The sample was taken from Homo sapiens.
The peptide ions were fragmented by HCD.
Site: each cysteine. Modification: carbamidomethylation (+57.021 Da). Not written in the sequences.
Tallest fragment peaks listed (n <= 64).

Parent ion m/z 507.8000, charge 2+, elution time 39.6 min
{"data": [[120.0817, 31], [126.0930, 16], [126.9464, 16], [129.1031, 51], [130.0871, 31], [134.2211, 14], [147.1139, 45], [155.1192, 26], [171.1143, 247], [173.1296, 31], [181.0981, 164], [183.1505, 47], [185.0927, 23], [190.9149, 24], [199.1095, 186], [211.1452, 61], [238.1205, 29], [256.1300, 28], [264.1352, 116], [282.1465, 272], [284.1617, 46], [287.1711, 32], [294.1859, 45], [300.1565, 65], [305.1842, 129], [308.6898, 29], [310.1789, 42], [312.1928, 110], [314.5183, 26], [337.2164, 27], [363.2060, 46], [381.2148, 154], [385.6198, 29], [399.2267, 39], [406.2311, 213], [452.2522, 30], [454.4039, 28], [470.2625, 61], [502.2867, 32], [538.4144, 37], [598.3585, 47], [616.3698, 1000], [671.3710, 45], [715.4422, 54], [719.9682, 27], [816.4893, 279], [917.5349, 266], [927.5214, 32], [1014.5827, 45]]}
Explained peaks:
m/z 129.1031: y1-H2O
m/z 130.0871: y1-NH3
m/z 147.1139: y1
m/z 171.1143: a2
m/z 181.0981: b2-H2O
m/z 183.1505: int PI-CO
m/z 199.1095: b2
m/z 211.1452: int PI
m/z 282.1465: b3-H2O
m/z 287.1711: y3-H2O
m/z 294.1859: int PIT-H2O
m/z 300.1565: b3
m/z 305.1842: y3
m/z 308.6898: y6++
m/z 312.1928: int PIT
m/z 381.2148: b4-H2O
m/z 399.2267: b4
m/z 406.2311: y4
m/z 470.2625: int PITSA
m/z 502.2867: y5-NH3
m/z 598.3585: y6-H2O
m/z 616.3698: y6
m/z 715.4422: y7
m/z 816.4893: y8
m/z 917.5349: y9
Ranked matches:
#1 PTTVPITSAK | 99%
Mods: none; Monoisotopic mass: 1013.5757 Da; Bond coverage: 7 of 9